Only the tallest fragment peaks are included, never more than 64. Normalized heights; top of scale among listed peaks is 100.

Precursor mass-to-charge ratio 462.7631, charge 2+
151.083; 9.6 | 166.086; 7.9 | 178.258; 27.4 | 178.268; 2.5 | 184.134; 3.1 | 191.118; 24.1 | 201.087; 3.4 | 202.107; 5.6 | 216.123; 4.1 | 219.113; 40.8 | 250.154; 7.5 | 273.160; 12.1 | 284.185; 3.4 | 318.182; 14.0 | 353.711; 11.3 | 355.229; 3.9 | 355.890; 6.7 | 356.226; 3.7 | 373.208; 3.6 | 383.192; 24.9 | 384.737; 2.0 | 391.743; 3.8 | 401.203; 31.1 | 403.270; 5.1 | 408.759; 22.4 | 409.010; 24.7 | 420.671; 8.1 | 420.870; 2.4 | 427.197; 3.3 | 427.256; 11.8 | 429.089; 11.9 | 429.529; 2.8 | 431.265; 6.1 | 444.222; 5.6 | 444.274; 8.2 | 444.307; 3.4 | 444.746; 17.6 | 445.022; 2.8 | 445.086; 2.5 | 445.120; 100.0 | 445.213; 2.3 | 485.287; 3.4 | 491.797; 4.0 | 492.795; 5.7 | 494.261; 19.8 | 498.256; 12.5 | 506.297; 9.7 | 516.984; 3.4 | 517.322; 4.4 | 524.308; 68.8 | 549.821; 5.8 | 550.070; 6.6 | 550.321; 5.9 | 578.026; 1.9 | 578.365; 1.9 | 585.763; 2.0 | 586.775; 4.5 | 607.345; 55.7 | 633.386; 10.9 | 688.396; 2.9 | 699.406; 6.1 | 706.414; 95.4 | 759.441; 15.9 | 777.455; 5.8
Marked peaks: y(1) = 166.086, a(2) = 191.118, b(2) = 219.113, b(3) = 318.182, y(6)++ = 353.711, a(4) = 403.270, b(4) = 431.265, y(4) = 494.261, y(5) = 607.345, b(6) = 688.396, y(6) = 706.414, b(7) = 759.441, y(7) = 777.455
Candidate: FAVIKEAF (99%)
Formula: C46H69N9O11 | Precursor mass error: -0.0 ppm | Bond coverage: 6 of 7 | Observed mass: 923.512 Da | Residues whose order the peaks leave open: K5-E6

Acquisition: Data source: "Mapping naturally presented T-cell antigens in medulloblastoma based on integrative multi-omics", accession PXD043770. Biological source: Homo sapiens. The sample: material: brain tumor tissue; clinical group: medulloblastoma; extract: HLA class I immunoprecipitation (W6/32). The peptides were measured without protease digestion. Note that the data were acquired on Orbitrap Fusion Lumos with CID fragmentation.